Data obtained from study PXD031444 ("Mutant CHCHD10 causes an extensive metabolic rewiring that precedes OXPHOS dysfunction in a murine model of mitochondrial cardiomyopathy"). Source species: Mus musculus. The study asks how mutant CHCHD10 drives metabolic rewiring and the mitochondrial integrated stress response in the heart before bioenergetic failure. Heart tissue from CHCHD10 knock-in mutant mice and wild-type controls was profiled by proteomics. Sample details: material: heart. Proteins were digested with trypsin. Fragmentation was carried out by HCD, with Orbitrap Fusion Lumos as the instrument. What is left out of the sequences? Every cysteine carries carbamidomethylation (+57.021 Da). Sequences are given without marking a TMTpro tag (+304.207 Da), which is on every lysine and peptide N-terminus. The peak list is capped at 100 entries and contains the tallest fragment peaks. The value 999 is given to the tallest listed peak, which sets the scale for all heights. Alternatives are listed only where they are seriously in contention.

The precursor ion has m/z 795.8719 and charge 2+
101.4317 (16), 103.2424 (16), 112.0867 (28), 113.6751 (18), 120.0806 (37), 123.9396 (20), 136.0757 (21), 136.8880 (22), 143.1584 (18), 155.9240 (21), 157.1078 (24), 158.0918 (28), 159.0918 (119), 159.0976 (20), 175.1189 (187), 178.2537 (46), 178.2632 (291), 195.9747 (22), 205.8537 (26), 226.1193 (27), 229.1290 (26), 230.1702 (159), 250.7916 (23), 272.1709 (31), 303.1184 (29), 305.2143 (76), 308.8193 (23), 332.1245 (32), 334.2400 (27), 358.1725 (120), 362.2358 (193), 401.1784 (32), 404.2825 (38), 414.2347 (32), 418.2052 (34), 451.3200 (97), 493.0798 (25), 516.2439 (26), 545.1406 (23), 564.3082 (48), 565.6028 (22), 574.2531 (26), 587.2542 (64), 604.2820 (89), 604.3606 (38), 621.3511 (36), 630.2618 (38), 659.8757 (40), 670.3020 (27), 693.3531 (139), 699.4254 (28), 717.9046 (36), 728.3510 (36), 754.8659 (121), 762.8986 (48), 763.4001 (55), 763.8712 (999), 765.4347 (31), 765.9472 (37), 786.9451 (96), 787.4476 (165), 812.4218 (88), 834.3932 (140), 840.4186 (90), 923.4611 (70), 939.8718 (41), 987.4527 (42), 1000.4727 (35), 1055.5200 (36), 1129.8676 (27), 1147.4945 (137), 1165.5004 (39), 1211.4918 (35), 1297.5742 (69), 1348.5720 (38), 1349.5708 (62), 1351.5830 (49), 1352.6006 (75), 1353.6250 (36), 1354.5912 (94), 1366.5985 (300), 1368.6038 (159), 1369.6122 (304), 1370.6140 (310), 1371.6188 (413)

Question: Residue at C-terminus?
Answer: Arginine, R.

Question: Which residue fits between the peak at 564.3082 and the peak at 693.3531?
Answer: Gap 129.0449: glutamate (E), residue mass 129.0426.

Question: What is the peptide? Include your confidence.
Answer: GW[Oxidation]EFM[Oxidation]WNER [90%]

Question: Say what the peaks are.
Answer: 763.8712 = p-CH4SO^2, 362.2358 = b(1), 175.1189 = y(1), 834.3932 = y(6)-CH4SO, 693.3531 = b(3), 159.0918 = imm(W), 840.4186 = b(4), 604.2820 = y(4), 812.4218 = a(4), 305.2143 = tag ion, 923.4611 = b(5)-CH4SO, 587.2542 = y(4)-NH3, 564.3082 = b(2), 987.4527 = b(5), 1165.5004 = y(8)-CH4SO, 120.0806 = imm(F), 1211.4918 = y(8)-H2O, 418.2052 = y(3), 401.1784 = y(3)-NH3, 112.0867 = imm(R-NH3), 158.0918 = y(1)-NH3, 334.2400 = a(1), 157.1078 = y(1)-H2O

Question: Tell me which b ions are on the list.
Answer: b1, b2, b3, b4 and b5.

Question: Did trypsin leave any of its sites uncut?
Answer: Zero.